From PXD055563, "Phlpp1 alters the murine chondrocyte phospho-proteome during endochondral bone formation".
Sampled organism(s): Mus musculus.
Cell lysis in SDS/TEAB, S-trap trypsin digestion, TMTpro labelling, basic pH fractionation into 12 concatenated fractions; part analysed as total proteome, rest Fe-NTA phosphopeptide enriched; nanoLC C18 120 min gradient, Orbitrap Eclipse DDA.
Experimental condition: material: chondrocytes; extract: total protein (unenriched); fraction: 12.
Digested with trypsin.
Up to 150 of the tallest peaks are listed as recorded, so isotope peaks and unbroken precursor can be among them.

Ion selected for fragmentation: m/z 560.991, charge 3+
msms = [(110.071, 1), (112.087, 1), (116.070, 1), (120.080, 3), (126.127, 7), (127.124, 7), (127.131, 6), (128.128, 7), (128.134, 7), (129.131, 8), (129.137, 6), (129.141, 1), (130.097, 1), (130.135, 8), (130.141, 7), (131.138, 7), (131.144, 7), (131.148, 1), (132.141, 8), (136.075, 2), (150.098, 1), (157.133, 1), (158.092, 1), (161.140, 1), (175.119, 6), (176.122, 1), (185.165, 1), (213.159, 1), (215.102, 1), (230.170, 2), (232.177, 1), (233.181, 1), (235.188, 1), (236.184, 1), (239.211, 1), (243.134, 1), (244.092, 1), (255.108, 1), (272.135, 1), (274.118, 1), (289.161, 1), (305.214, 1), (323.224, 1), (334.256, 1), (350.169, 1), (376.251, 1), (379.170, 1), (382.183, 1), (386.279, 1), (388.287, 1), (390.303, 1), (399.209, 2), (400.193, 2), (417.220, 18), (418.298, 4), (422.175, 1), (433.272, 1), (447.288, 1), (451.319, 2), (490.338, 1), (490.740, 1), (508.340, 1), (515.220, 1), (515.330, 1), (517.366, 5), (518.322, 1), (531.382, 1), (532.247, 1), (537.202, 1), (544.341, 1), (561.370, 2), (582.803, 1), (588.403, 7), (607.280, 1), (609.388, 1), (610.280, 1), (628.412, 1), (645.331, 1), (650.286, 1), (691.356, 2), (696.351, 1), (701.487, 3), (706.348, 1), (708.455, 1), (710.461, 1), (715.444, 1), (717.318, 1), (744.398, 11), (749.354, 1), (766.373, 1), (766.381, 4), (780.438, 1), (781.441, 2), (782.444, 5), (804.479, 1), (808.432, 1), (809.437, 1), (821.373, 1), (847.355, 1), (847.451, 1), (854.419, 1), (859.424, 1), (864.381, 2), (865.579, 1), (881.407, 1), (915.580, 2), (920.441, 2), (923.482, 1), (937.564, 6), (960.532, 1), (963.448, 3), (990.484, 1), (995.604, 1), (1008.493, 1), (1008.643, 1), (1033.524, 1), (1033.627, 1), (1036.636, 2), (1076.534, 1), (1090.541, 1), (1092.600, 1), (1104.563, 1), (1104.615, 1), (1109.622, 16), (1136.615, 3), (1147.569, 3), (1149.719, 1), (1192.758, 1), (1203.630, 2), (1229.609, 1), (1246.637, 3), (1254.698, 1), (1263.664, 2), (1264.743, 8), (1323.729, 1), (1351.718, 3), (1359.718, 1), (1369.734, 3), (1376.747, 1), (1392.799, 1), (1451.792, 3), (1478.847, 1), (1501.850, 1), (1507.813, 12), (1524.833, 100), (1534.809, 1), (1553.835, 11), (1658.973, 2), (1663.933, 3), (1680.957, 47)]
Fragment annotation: {"175.12": "y1 +R", "289.16": "y2 +N", "417.22": "y3 +Q", "532.25": "y4 +D", "645.33": "y5 +I", "744.40": "y6 +V", "881.41": "y7 +D(+21.98)", "490.74": "y8^2 +V", "582.80": "y10^2 +AI", "1263.66": "y11 +V", "418.30": "b1 +(+304.21)-L", "517.37": "b2 +V", "588.40": "b3 +A", "701.49": "b4 +I", "937.56": "b6 +VD(+21.98)", "1036.64": "b7 +V", "1149.72": "b8 +I", "1264.74": "b9 +D", "1392.80": "b10 +Q", "158.09": "y1-NH3", "272.14": "y2-NH3", "399.21": "y3-H2O", "400.19": "y3-NH3", "515.22": "y4-NH3", "864.38": "y7-NH3", "963.45": "y8-NH3", "1076.53": "y9-NH3", "1147.57": "y10-NH3", "1246.64": "y11-NH3", "390.30": "a1", "1008.64": "a7", "1680.96": "prec", "350.17": "int IVD(+21.98)", "112.09": "Imm-R-NH3", "305.21": "intact tag", "126.13": "reporter", "127.12": "reporter", "127.13": "reporter", "128.13": "reporter", "128.13": "reporter", "129.13": "reporter", "129.14": "reporter", "129.14": "reporter", "130.14": "reporter", "130.14": "reporter", "131.14": "reporter", "131.14": "reporter", "131.15": "reporter", "132.14": "reporter", "176.12": "y1 isotope"}
Best candidate: (+304.21)-LVAIVDVIDQNR + a sodium ion in place of a proton (+21.982 Da) (site open)
Confidence in the match: very likely